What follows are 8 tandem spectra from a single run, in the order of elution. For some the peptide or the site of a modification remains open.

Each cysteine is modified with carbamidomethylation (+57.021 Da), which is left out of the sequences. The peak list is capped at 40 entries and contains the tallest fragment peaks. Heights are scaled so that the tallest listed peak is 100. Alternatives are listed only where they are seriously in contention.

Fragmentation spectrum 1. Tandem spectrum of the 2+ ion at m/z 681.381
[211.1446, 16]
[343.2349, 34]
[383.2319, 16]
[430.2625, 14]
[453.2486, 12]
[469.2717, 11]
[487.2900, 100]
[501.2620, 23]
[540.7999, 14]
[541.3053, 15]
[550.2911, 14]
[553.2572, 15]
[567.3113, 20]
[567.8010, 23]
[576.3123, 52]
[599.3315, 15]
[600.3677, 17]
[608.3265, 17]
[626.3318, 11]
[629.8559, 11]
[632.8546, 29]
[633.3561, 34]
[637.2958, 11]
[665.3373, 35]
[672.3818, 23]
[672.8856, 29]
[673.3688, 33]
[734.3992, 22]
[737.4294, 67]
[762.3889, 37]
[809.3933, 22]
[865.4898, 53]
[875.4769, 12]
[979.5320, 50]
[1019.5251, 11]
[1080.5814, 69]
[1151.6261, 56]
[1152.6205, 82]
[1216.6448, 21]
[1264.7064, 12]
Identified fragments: 211.1446 = b2; 343.2349 = y3; 383.2319 = b4; 430.2625 = y4; 469.2717 = y5-H2O; 487.2900 = y5; 501.2620 = b11-H2O^2+; 540.7999 = y11^2+; 541.3053 = y11^2+ isotope; 567.3113 = y12-H2O^2+; 567.8010 = y12-NH3^2+; 576.3123 = y12^2+; 599.3315 = b13-H2O^2+; 600.3677 = y6; 608.3265 = b13^2+; 632.8546 = y13^2+; 633.3561 = y13^2+ isotope; 672.3818 = p-H2O^2+; 672.8856 = p-H2O^2+ isotope; 734.3992 = a8; 737.4294 = y7; 762.3889 = b8; 865.4898 = y9; 875.4769 = b9; 979.5320 = y10; 1019.5251 = b11; 1080.5814 = y11; 1151.6261 = y12; 1264.7064 = y13
Putative peptide: PIATNGAHIGSPVK
Posterior probability: 0.99
Mods: none
Elemental formula: C60H100N18O18
Share of listed intensity explained: 77%
Bonds covered: 11 of 13
Neutral mass: 1360.747 Da
Residues the ladder does not order: G6-A7, P12-V13

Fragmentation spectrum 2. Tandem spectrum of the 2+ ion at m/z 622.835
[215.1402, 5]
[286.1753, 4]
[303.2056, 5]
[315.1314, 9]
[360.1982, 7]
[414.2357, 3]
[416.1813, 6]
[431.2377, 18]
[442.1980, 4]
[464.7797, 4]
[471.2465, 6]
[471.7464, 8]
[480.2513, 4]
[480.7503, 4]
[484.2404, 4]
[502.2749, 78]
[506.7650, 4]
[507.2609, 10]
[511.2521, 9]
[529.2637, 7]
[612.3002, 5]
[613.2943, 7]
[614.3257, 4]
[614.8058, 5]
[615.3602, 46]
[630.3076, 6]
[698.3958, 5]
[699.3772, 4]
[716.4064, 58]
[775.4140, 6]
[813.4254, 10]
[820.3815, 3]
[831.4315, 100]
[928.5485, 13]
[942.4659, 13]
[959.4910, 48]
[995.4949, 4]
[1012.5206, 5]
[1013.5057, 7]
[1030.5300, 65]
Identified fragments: 215.1402 = b2; 286.1753 = b3; 315.1314 = int AQD; 360.1982 = y3; 414.2357 = b4; 416.1813 = int AQDT; 431.2377 = y4; 471.2465 = y9-H2O^2+; 480.2513 = y9^2+; 480.7503 = y9^2+ isotope; 502.2749 = y5; 506.7650 = y10-H2O^2+; 507.2609 = y10-NH3^2+; 511.2521 = b5-H2O; 529.2637 = b5; 612.3002 = b6-H2O; 614.3257 = p-NH3^2+; 615.3602 = y6; 630.3076 = b6; 698.3958 = y7-H2O; 699.3772 = y7-NH3; 716.4064 = y7; 813.4254 = y8-H2O; 831.4315 = y8; 942.4659 = y9-NH3; 959.4910 = y9; 1012.5206 = y10-H2O; 1013.5057 = y10-NH3; 1030.5300 = y10
Putative peptide: TLAQDTIAANAR
Posterior probability: 0.99
Mods: none
Elemental formula: C51H89N17O19
Share of listed intensity explained: 90%
Bonds covered: 8 of 11
Neutral mass: 1243.655 Da
Residues the ladder does not order: T1-L2, N10-R12

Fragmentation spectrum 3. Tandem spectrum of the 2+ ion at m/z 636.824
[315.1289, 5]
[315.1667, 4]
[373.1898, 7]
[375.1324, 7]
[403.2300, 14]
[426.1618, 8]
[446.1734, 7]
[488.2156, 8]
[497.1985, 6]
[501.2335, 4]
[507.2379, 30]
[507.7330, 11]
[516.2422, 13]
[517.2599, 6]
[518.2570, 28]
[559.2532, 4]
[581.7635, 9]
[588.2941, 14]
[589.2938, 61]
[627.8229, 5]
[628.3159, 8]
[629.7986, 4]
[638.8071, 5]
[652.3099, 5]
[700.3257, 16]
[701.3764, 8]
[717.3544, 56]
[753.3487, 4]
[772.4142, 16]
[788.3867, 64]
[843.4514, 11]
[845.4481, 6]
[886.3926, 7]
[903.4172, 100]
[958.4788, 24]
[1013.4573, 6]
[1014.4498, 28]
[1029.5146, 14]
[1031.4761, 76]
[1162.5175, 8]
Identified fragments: 315.1667 = b3; 501.2335 = b5; 517.2599 = y4; 588.2941 = y5; 627.8229 = p-H2O^2+; 628.3159 = p-NH3^2+; 701.3764 = y6; 772.4142 = y7; 843.4514 = y8; 958.4788 = y9; 1029.5146 = y10
Putative peptide: DKADAALANMPR
Posterior probability: 0.50
Close rivals: DKADAAIANMPR 0.50
These differ only by I and L, which have the same mass.
Neutral mass: 1271.633 Da

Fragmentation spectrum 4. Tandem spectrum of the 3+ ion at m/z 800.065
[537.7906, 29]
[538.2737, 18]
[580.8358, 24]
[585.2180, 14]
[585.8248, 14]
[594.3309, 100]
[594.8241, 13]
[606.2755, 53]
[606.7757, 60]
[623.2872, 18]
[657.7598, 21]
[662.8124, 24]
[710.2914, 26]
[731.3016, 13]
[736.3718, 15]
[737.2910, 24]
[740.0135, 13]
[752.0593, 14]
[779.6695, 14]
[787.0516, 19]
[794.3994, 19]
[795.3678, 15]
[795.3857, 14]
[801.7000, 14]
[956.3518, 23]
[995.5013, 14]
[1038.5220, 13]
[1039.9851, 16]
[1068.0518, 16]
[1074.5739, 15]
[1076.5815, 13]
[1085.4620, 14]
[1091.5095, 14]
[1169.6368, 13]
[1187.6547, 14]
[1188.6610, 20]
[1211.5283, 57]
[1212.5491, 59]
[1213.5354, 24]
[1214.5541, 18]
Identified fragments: 537.7906 = b9^2+; 585.8248 = b10-NH3^2+; 594.3309 = b10^2+; 606.2755 = y10^2+; 606.7757 = y10^2+ isotope; 623.2872 = b5; 662.8124 = y11^2+; 737.2910 = y6; 794.3994 = p-NH3^3+; 1074.5739 = b9; 1169.6368 = b10-H2O; 1187.6547 = b10; 1188.6610 = b10 isotope; 1211.5283 = y10
Putative peptide: EHNNKPQLIIPYTLDANDM[+15.9949]R
Posterior probability: 0.60
Neutral mass: 2397.173 Da

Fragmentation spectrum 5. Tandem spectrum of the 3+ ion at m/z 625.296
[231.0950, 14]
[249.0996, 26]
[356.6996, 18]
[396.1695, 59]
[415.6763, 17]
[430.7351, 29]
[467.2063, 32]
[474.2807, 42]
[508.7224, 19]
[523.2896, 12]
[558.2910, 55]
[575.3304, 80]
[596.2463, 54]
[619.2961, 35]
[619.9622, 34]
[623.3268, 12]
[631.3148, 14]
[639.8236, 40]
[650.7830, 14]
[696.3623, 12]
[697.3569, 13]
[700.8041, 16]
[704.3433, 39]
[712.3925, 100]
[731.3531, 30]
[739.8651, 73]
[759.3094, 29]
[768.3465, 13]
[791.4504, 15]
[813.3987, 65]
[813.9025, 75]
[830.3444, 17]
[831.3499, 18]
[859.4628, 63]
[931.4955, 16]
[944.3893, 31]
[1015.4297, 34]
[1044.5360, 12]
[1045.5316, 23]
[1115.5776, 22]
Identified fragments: 249.0996 = b2; 356.6996 = y5^2+; 396.1695 = b3; 415.6763 = b7^2+; 467.2063 = b4; 474.2807 = y3; 558.2910 = y9^2+; 575.3304 = y4; 596.2463 = b5; 619.2961 = p-H2O^3+; 631.3148 = y10-NH3^2+; 639.8236 = y10^2+; 700.8041 = b12^2+; 704.3433 = y11^2+; 712.3925 = y5; 731.3531 = y12-NH3^2+; 739.8651 = y12^2+; 759.3094 = b6; 813.3987 = y13^2+; 813.9025 = y13^2+ isotope; 830.3444 = b7; 831.3499 = b7 isotope; 859.4628 = y6; 944.3893 = b8; 1015.4297 = b9; 1044.5360 = y8; 1115.5776 = y9
Putative peptide: [-17.0265]-QHFAEYANAFHTWLR
Posterior probability: 0.99
Mods: cyclisation to pyroglutamate on the N-terminus
Elemental formula: C89H116N24O22
Share of listed intensity explained: 83%
Bonds covered: 11 of 14
Neutral mass: 1872.866 Da
Residues the ladder does not order: Q1-H2, W13-R15

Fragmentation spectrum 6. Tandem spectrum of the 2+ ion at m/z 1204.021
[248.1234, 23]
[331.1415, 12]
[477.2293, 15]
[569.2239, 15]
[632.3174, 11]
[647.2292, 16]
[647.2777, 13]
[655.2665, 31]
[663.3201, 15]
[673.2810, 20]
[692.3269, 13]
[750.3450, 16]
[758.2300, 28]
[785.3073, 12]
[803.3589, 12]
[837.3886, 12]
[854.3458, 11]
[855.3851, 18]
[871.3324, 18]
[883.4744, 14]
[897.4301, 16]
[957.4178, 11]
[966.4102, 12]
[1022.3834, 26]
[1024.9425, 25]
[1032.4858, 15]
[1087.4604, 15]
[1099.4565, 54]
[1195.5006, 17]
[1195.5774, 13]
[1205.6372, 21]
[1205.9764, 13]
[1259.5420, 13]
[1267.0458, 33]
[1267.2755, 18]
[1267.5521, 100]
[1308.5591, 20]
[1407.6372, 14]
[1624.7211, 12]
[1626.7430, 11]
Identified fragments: 477.2293 = y4; 655.2665 = b5; 663.3201 = y5; 750.3450 = y6; 803.3589 = y14-H2O^2+; 871.3324 = b7; 966.4102 = b8-H2O; 1099.4565 = b9; 1195.5006 = p-NH3^2+
Putative peptide: FSQEYESIDPGEQFSWENSK
Posterior probability: 0.90
Mods: none
Elemental formula: C107H147N25O39
Share of listed intensity explained: 24%
Bonds covered: 6 of 19
Neutral mass: 2406.027 Da
Residues the ladder does not order: F1-Y5, E6-S7, I8-D9, P10-F14, E17-K20

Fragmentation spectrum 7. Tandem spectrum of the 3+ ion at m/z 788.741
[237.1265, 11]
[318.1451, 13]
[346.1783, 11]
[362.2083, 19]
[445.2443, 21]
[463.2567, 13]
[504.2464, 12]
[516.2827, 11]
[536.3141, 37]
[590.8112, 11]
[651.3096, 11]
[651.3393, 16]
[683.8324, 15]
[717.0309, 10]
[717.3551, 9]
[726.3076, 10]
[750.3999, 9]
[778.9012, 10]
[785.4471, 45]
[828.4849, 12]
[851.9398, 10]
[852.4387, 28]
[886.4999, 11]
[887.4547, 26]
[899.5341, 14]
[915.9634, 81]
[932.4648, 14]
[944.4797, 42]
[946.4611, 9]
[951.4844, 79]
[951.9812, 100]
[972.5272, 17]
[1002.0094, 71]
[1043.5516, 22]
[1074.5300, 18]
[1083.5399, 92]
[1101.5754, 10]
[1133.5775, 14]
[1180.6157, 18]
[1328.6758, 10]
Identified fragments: 362.2083 = b3; 445.2443 = b4-H2O; 463.2567 = b4; 516.2827 = b5-H2O; 536.3141 = y4; 590.8112 = y10^2+; 651.3393 = y5; 750.3999 = y6; 851.9398 = y14^2+; 887.4547 = y7; 915.9634 = y16^2+; 944.4797 = y8; 951.4844 = y17^2+; 951.9812 = y17^2+ isotope; 1002.0094 = y18^2+; 1043.5516 = y9; 1074.5300 = y19-H2O^2+; 1083.5399 = y19^2+; 1180.6157 = y10
Putative peptide: VVYTAGAFDLFHVGHVDFLEK
Posterior probability: 0.99
Mods: none
Elemental formula: C113H162N26O30
Share of listed intensity explained: 70%
Bonds covered: 12 of 20
Neutral mass: 2363.201 Da
Residues the ladder does not order: G6-A7, F8-F11, F18-K21

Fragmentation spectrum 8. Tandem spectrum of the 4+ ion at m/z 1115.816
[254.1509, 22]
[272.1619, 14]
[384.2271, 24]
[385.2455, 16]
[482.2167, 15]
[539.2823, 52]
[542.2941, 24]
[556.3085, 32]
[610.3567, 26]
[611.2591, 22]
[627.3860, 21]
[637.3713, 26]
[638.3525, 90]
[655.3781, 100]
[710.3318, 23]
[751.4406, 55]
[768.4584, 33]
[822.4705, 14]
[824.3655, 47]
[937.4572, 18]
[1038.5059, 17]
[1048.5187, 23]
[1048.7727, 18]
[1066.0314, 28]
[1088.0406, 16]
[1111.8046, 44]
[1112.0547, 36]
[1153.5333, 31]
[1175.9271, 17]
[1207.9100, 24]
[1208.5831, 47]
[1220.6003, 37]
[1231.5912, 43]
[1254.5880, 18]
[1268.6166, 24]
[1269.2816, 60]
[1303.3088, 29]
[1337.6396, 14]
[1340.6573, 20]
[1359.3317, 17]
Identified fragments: 254.1509 = b3-H2O; 272.1619 = b3; 384.2271 = int LGNV; 385.2455 = b4; 482.2167 = y3; 539.2823 = b6-NH3; 556.3085 = b6; 611.2591 = y4; 627.3860 = a7; 637.3713 = b7-H2O; 638.3525 = b7-NH3; 655.3781 = b7; 710.3318 = y5; 751.4406 = b8-NH3; 768.4584 = b8; 822.4705 = b9-NH3; 824.3655 = y6; 937.4572 = y7; 1038.5059 = y8; 1048.5187 = y17^2+; 1153.5333 = y9; 1207.9100 = y30^3+; 1231.5912 = y31^3+; 1254.5880 = y10; 1268.6166 = y21^2+; 1269.2816 = y32^3+; 1359.3317 = y35^3+
Putative peptide: LSALGNVIACNDYVALIHPDLDKETEQILTDTLNVECFR
Posterior probability: 0.90
Mods: only the fixed ones
Elemental formula: C194H311N51O65S2
Share of listed intensity explained: 71%
Bonds covered: 16 of 38
Protein: Eukaryotic translation initiation factor 6 (EIF6, A0A815UCB1)
Neutral mass: 4459.235 Da
Residues the ladder does not order: L1-A3, G5-N6, C10-H18, P19-D22, K23-L29, C37-R39

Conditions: The specimen is from Adineta vaga. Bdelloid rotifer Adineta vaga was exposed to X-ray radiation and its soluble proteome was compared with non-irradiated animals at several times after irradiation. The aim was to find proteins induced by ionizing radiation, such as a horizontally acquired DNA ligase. Recorded for this sample: material: whole animal soluble protein extract. The peptides come from proteins digested with trypsin. These spectra were measured on timsTOF Pro.